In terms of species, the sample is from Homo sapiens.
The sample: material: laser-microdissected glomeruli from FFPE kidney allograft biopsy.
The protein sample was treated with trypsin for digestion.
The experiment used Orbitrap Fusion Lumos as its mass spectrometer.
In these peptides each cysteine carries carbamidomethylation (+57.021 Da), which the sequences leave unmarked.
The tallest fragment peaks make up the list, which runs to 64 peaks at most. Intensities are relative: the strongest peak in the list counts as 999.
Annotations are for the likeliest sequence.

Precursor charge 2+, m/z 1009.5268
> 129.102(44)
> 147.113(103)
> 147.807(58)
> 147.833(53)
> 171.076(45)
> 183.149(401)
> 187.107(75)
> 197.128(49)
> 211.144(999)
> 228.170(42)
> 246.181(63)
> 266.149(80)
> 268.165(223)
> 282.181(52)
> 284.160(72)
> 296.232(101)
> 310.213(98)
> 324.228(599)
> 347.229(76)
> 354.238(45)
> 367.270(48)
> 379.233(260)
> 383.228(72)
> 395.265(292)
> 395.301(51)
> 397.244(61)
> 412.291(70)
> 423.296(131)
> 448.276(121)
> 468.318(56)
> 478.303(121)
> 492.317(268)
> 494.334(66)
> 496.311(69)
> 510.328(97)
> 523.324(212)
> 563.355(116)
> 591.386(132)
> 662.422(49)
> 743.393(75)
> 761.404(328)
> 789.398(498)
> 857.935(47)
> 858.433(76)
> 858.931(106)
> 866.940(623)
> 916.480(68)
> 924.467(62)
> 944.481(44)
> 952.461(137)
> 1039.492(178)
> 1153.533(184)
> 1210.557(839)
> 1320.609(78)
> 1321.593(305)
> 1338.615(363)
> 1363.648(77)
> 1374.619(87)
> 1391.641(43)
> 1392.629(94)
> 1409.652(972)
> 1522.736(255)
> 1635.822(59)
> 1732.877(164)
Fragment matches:
* 129.10 = y1-H2O
* 147.11 = y1
* 183.15 = int(PL-CO)
* 187.11 = b2
* 197.13 = int(VP)
* 211.14 = int(PL)
* 228.17 = y2-H2O
* 246.18 = y2
* 266.15 = int(SVP-H2O)
* 268.17 = b3-H2O
* 284.16 = int(SVP)
* 310.21 = int(VPL)
* 324.23 = int(PLI)
* 347.23 = y3
* 383.23 = b4
* 395.27 = int(PLIA)
* 397.24 = int(SVPL)
* 423.30 = int(VPLI)
* 448.28 = y4
* 468.32 = a5
* 478.30 = b5-H2O
* 496.31 = b5
* 523.32 = int(PLIAQ)
* 591.39 = b6-H2O
* 662.42 = b7-H2O
* 743.39 = y7-H2O
* 761.40 = y7
* 857.94 = y16-H2O 2+
* 858.43 = y16-NH3 2+
* 858.93 = y16-NH3 2+ isotope
* 866.94 = y16 2+
* 916.48 = y17 2+
* 924.47 = y8
* 1039.49 = y9
* 1153.53 = y10
* 1210.56 = y11
* 1320.61 = y12-H2O
* 1321.59 = y12-NH3
* 1338.62 = y12
* 1391.64 = y13-H2O
* 1392.63 = y13-NH3
* 1409.65 = y13
* 1522.74 = y14
* 1635.82 = y15
* 1732.88 = y16
Top candidate: VSVPLIAQGNS[Formyl]YPSETTVK
Conf.: 45%
Lower-ranked matches: VSVPLIAQGNSYPS[Formyl]ETTVK (40%)
These differ only in where the modification sits.
Protein: Laminin subunit gamma-1 (LAMC1, P11047) | Protein's organism: Homo sapiens | Neutral mass: 2017.039 Da